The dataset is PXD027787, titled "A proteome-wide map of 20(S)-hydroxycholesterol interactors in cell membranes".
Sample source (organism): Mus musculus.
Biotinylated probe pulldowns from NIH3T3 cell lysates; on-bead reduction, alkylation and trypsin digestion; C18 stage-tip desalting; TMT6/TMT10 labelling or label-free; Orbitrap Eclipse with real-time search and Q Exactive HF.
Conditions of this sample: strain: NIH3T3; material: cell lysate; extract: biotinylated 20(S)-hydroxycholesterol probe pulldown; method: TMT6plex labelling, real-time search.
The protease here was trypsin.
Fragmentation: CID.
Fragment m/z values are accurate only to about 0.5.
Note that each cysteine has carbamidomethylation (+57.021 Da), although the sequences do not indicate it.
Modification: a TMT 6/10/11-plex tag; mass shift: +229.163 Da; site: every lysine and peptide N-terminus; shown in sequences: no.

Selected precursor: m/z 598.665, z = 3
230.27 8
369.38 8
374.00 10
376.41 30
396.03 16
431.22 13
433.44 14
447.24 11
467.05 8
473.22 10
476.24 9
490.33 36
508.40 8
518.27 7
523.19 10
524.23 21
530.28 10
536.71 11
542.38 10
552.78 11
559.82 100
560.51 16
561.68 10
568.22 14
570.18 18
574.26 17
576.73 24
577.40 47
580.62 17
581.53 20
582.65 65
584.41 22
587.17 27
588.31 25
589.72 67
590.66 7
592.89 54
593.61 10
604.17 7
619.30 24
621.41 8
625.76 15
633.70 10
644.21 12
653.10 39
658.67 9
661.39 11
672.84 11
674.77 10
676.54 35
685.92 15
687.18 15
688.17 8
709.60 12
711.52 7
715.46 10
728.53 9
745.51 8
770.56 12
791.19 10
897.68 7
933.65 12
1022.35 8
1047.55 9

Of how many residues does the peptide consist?
12 residues in total.

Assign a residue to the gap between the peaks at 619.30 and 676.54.
The distance between the peaks is 57.24, which fits the residue mass of glycine (G), 57.02.

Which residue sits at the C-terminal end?
K, lysine.

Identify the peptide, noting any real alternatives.
DAQILYNAGENK (firm, 99%)

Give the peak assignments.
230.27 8 none
369.38 8 none
374.00 10 none
376.41 30 y1
396.03 16 none
431.22 13 y6(2+)
433.44 14 none
447.24 11 none
467.05 8 none
473.22 10 none
476.24 9 none
490.33 36 y2
508.40 8 none
518.27 7 none
523.19 10 none
524.23 21 none
530.28 10 none
536.71 11 none
542.38 10 none
552.78 11 none
559.82 100 b8(2+)
560.51 16 none
561.68 10 none
568.22 14 none
570.18 18 none
574.26 17 none
576.73 24 none
577.40 47 none
580.62 17 none
581.53 20 none
582.65 65 none
584.41 22 none
587.17 27 none
588.31 25 none
589.72 67 none
590.66 7 none
592.89 54 parent-18(3+)
593.61 10 none
604.17 7 none
619.30 24 y3
621.41 8 none
625.76 15 y9(2+)
633.70 10 none
644.21 12 none
653.10 39 b10(2+)
658.67 9 none
661.39 11 none
672.84 11 none
674.77 10 none
676.54 35 y4
685.92 15 none
687.18 15 none
688.17 8 none
709.60 12 none
711.52 7 none
715.46 10 none
728.53 9 none
745.51 8 none
770.56 12 b5
791.19 10 none
897.68 7 none
933.65 12 b6
1022.35 8 none
1047.55 9 b7

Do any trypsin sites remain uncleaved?
None.

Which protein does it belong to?
Annexin A3 (Anxa3, O35639), residues 178 to 189.

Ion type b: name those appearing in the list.
b5, b6, b7, b8 and b10.